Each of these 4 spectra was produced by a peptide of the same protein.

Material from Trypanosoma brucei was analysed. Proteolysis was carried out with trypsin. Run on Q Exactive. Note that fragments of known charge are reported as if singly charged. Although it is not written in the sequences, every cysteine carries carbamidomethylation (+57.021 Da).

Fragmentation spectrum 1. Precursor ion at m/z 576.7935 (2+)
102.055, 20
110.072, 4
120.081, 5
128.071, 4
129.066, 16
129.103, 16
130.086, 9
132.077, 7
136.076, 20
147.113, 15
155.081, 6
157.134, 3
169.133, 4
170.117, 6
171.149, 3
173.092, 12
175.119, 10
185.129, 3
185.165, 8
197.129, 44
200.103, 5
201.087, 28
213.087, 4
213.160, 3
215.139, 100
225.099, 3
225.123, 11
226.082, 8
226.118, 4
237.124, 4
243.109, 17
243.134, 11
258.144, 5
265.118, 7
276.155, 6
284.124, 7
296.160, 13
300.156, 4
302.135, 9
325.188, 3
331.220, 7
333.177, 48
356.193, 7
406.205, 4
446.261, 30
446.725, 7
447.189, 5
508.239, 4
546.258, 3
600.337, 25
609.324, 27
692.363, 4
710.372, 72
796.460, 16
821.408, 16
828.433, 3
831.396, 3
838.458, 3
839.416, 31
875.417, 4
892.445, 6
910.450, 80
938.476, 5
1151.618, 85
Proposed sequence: EIAETYLGEK
Confidence: near certain
Interpreted peaks: 102.055: a1; 129.103: y1-H2O; 130.086: y1-NH3; 136.076: Y immonium; 147.113: y1; 157.134: int(IA-CO); 173.092: int(AE-CO); 185.129: int(IA); 201.087: int(AE); 215.139: a2; 225.123: b2-H2O; 237.124: int(TY-CO); 243.134: b2; 258.144: y2-H2O; 265.118: int(TY); 276.155: y2; 284.124: int(AET-H2O); 296.160: b3-H2O; 300.156: int(LGE); 302.135: int(AET); 333.177: y3; 446.261: y4; 446.725: y8-H2O++; 609.324: y5; 692.363: y6-H2O; 710.372: y6; 821.408: y7-H2O; 839.416: y7; 892.445: y8-H2O; 910.450: y8

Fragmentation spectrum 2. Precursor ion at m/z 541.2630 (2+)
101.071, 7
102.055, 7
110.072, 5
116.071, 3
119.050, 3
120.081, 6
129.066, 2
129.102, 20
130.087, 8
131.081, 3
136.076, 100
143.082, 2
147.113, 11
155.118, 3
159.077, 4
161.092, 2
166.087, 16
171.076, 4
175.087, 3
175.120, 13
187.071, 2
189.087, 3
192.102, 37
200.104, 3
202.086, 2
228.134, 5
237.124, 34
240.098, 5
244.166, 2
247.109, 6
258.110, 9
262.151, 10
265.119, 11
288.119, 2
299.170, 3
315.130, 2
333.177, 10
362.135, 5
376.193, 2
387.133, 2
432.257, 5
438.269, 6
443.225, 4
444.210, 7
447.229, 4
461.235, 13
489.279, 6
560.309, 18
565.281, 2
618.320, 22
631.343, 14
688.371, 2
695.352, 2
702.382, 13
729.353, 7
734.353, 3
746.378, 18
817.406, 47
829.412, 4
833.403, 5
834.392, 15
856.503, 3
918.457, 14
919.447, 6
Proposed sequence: YTDAAVQADK
Confidence: near certain
Interpreted peaks: 101.071: Q immonium; 129.102: y1-H2O; 130.087: y1-NH3; 136.076: Y immonium; 143.082: int(AA); 147.113: y1; 159.077: int(DA-CO); 187.071: int(DA); 200.104: int(QA); 228.134: int(VQ); 237.124: a2; 247.109: b2-H2O; 258.110: int(DAA); 265.119: b2; 288.119: int(TDA); 299.170: int(AVQ); 315.130: int(QAD); 333.177: y3; 362.135: b3-H2O; 443.225: y4-H2O; 444.210: y4-NH3; 461.235: y4; 560.309: y5; 631.343: y6; 702.382: y7; 817.406: y8; 918.457: y9

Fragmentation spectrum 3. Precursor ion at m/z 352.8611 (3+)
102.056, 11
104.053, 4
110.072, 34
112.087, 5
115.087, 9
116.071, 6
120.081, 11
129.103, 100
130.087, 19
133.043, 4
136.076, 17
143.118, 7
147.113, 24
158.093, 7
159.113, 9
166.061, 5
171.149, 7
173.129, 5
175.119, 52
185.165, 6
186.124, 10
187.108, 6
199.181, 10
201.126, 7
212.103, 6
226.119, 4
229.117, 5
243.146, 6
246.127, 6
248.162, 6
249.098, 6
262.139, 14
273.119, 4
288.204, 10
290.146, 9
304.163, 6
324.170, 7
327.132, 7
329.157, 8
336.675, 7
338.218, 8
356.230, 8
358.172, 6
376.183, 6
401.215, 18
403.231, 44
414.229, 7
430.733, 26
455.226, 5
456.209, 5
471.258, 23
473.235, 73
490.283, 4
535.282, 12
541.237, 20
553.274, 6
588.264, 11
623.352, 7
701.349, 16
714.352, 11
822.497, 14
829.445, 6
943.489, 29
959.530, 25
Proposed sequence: LGGKLDPNDK
Confidence: near certain
Interpreted peaks: 129.103: y1-H2O; 130.087: y1-NH3; 143.118: a2; 147.113: y1; 243.146: int(GGK); 262.139: y2; 327.132: int(DPN); 338.218: b4-H2O; 356.230: b4; 358.172: y3-H2O; 376.183: y3; 455.226: y4-H2O; 456.209: y4-NH3; 473.235: y4; 588.264: y5; 701.349: y6; 829.445: y7; 943.489: y9

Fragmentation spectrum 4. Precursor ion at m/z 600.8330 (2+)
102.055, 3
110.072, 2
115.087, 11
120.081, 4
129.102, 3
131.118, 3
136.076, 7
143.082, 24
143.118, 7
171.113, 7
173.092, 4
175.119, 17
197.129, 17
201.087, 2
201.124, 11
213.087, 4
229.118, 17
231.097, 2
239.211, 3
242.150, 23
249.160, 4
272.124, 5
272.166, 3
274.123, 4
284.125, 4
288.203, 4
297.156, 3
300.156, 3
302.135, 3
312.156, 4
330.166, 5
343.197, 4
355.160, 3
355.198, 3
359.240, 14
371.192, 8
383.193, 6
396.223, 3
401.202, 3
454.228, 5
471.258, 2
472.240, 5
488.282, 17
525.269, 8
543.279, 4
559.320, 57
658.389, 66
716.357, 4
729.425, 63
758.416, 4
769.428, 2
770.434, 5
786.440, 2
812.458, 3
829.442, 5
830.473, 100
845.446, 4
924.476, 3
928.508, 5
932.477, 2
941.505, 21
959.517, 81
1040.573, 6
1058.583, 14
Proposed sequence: AAVETAVAEAIR
Confidence: near certain
Interpreted peaks: 102.055: E immonium; 115.087: a2; 143.082: b2; 143.118: int(AV-CO); 171.113: int(AV); 173.092: int(TA); 175.119: y1; 201.087: int(AE); 201.124: int(VE-CO); 213.087: int(ET-H2O); 229.118: int(VE); 231.097: int(ET); 242.150: b3; 272.124: int(AEA); 284.125: int(ETA-H2O); 288.203: y2; 300.156: int(AVE); 302.135: int(ETA); 312.156: int(VET-H2O); 330.166: int(VET); 343.197: a4; 359.240: y3; 371.192: b4; 401.202: int(AVET); 454.228: b5-H2O; 471.258: y4-NH3; 472.240: b5; 488.282: y4; 525.269: b6-H2O; 543.279: b6; 559.320: y5; 658.389: y6; 729.425: y7; 812.458: y8-H2O; 830.473: y8; 941.505: y9-H2O; 959.517: y9; 1040.573: y10-H2O; 1058.583: y10

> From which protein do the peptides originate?
Glucose-regulated protein 78, putative (Tb11.02.5450, Q384Q5).

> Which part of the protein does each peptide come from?
YTDAAVQADK (106-115), EIAETYLGEK (158-167), LGGKLDPNDK (585-594), AAVETAVAEAIR (595-606).

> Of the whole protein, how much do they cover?
42 out of 653 residues (6%).